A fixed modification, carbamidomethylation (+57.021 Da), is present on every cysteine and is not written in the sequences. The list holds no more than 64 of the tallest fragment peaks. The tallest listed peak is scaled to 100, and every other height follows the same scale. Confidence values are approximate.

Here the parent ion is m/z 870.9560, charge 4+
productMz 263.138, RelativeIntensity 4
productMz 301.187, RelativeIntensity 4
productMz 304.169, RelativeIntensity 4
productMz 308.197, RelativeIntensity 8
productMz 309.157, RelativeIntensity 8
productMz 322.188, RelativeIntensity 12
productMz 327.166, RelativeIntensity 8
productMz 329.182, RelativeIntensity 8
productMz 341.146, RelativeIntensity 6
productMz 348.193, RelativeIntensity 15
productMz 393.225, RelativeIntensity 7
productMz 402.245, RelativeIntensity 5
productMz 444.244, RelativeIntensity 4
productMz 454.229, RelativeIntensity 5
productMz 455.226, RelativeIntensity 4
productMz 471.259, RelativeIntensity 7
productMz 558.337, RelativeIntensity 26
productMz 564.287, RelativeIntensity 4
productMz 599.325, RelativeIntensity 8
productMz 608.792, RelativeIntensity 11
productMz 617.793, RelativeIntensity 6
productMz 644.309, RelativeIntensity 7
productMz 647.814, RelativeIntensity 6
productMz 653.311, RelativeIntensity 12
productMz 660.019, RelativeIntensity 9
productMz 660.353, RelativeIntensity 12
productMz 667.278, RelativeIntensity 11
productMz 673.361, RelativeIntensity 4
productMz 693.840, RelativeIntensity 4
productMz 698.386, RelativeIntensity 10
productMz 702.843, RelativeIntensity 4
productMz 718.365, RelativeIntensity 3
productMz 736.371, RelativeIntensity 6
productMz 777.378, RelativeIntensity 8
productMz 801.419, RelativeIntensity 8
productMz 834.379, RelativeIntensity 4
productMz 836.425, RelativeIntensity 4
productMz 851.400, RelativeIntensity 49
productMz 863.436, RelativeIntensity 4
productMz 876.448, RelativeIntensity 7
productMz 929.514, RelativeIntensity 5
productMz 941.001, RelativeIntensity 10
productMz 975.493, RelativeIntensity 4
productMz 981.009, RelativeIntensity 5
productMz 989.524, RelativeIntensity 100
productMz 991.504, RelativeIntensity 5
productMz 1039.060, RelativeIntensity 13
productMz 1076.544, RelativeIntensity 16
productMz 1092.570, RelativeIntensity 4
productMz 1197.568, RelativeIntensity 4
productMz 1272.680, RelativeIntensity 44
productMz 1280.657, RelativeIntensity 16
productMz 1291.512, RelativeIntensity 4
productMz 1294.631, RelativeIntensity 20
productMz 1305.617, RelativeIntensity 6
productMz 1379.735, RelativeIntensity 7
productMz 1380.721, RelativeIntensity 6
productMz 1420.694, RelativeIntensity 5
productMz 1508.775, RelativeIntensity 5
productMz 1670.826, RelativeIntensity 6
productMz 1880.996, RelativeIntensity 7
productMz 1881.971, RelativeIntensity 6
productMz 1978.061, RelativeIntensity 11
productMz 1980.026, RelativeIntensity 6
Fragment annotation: 989.524 (y18^2); 851.400 (b9); 558.337 (y6); 1280.657 (y12); 1039.060 (y19^2); 660.353 (y18^3 13C); 322.188 (b3); 653.311 (b14^2); 608.792 (b13-18^2); 1978.061 (y18); 941.001 (y17^2); 698.386 (int. PPIYQV); 660.019 (y18^3); 327.166 (int. PQT); 329.182 (int. TGAV); 309.157 (int. PQT-18); 801.419 (y8); 308.197 (int. PPI); 393.225 (b4); 1379.735 (y13); 1880.996 (y17); 644.309 (b14-18^2); 471.259 (int. PPIY); 736.371 (b8); 1670.826 (y15); 617.793 (b13^2); 341.146 (int. DPQ); 1305.617 (b14); 981.009 (y18-17^2); 402.245 (y4); 929.514 (y9); 673.361 (y7); 1092.570 (y10); 702.843 (b15^2); 834.379 (b9-17); 564.287 (b6); 455.226 (int. PQTGA); 693.840 (b15-18^2); 718.365 (b8-18)
Putative IDs:
1) AIHAGNTADPQTGAVVPPIYQVSTYKQDGVGGLR (very strong, 99%)
Modifications: none
Chemical formula: C153H242N44O49
Monoisotopic mass: 3479.7797 Da
Error: +4.4 ppm
Share of listed intensity explained: 68%
Bonds covered: 19 of 33
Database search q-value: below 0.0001
Source protein: Cystathionine gamma-synthase (OGH68_23175, A0ABY6ID04)

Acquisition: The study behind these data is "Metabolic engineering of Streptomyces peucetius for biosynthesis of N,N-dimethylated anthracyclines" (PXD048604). This sample is of Streptomyces peucetius subsp. caesius origin. The peptides result from digestion with trypsin. Fragmentation: HCD; instrument: Q Exactive HF.